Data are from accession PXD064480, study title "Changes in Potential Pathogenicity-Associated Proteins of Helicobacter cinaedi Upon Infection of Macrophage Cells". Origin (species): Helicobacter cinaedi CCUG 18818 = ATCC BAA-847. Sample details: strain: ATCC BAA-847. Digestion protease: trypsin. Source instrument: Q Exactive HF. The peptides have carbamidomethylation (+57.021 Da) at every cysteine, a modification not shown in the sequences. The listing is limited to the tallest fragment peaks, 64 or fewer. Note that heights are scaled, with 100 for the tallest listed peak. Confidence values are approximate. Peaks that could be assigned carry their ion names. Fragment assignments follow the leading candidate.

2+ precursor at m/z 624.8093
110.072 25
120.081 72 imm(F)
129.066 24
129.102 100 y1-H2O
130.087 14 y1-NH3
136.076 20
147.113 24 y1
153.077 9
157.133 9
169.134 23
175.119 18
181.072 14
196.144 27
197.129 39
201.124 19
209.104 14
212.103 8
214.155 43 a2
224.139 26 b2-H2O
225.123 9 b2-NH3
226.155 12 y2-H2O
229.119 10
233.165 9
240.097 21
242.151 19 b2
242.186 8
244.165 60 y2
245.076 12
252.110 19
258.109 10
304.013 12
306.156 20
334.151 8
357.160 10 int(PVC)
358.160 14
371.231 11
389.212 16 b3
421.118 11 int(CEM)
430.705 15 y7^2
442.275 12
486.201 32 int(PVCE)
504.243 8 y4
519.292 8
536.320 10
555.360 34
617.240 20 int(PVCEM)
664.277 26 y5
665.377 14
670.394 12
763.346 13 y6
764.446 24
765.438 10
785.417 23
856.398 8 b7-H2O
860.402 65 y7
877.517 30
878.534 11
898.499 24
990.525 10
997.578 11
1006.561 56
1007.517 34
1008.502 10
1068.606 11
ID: QLFPVCEMPK
Confidence: near certain
Mods: only the fixed ones
Molecular formula: C56H89N13O15S2
Theoretical neutral mass: 1247.6043 Da
Precursor error: -0.2 ppm
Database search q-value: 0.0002
Measured neutral mass: 1247.604 Da